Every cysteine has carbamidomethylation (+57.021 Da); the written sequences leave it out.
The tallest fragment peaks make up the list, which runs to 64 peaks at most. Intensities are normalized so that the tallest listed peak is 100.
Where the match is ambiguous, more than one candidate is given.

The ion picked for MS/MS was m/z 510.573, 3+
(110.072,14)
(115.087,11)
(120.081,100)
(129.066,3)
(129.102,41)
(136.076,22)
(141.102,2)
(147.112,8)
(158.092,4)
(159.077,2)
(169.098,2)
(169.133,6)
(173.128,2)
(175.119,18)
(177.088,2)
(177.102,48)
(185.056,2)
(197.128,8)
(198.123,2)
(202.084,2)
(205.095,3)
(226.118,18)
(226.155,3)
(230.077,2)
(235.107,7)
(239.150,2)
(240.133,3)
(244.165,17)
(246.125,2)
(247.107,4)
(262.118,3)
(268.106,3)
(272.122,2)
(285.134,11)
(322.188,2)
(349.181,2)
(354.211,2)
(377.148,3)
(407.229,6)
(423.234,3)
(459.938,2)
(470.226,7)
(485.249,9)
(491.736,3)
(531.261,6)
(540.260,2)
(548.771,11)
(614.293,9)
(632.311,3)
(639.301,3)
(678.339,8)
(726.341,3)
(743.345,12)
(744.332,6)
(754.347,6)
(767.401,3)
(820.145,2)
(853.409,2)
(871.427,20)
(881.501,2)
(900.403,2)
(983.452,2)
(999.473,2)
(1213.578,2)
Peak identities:
y1+ +R	175.119
y2+ +F	322.188
y3+ +Y	485.249
y4+ +E	614.293
y5+ +E	743.345
y6+ +K	871.427
y7+ +Q	999.473
y8++ +P	548.771
b2+ +GF	205.095
y1-NH3+	158.092
y6-H2O+	853.409
y7-NH3++	491.736
y8-NH3++	540.260
a2+	177.102
internal PQ-CO	198.123
internal PQ	226.118
internal ND	230.077
internal FN	262.118
internal PQK	354.211
F immonium	120.081
Y immonium	136.076
Possible sequences:
1) GFNDPQKEEYFR | confident, 99%
Backbone bonds with an ion: 9 of 11; Observed mass: 1528.697 Da

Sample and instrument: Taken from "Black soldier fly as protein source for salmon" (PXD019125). Sample species: Salmo salar. Recorded for this sample: material: skin mucus; time: 7 weeks of feeding. The proteins were cleaved with trypsin. Fragmentation: HCD; instrument: Q Exactive.